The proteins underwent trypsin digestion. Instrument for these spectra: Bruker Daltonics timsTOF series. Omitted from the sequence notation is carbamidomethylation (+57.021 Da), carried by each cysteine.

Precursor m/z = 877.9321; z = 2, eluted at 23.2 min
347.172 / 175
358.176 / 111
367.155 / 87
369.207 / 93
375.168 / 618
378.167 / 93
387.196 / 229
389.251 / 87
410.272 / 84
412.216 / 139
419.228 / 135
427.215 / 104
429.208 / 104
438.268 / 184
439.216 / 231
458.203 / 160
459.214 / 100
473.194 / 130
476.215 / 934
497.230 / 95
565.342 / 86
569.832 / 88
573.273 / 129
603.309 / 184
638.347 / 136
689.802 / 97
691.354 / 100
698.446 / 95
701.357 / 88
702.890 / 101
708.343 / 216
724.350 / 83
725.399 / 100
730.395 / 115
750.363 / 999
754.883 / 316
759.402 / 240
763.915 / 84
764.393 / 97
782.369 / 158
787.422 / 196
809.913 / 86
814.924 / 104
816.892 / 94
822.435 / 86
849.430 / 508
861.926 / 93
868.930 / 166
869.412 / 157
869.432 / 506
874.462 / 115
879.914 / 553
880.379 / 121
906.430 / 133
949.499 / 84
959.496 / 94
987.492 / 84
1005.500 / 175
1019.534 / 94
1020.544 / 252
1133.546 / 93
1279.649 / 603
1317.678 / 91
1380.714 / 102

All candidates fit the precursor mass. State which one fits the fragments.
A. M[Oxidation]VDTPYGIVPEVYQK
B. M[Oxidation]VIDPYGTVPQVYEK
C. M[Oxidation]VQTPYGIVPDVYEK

C, i.e. M[Oxidation]VQTPYGIVPDVYEK. Matched b and y fragment ions: 1 for A, 3 for B and 11 for C.

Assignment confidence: firm, 99%
Peak labels: 347.17: a3, 375.17: b3, 412.22: b4-CH4SO, 439.22: y3, 458.20: b4-H2O, 476.22: b4, 573.27: b5, 750.36: y6, 754.88: y13²⁺, 849.43: y7, 868.93: prec-H2O²⁺, 869.41: prec-NH3²⁺, 906.43: b8, 987.49: b9-H2O, 1005.50: b9, 1019.53: y9, 1279.65: y11
Probable co-eluting peptide: LPQVAEEISGPLTSANK (2+, m/z 877.47): 438.27: b4, 638.35: b6, 787.42: y8, 874.46: y9